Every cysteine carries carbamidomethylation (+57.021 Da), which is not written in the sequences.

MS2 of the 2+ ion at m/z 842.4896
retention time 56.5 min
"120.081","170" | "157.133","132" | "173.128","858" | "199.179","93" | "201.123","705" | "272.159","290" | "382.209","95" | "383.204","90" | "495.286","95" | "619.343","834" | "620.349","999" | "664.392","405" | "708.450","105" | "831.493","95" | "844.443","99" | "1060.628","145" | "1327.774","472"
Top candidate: TVASPGLNILVPFLDK
Assignment confidence: 0.90
Modifications: none | Protein match: Band 7 domain-containing protein (RAM_23770, A0A9R0NZ31) | Residues: 43-58 | Precursor neutral mass: 1682.965 Da | Order not fixed by the main ion series: T1-V2, S4-I9, L10-V11, P12-K16
Ion assignments: 120.081 imm F, 173.128 a(2), 201.123 b(2), 272.159 b(3), 382.209 internal-PGLN, 619.343 y(5), 831.493 y(7)

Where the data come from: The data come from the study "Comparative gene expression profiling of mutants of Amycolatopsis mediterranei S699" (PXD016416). Derived from Amycolatopsis mediterranei S699. Enzyme: trypsin. MS used: Q Exactive.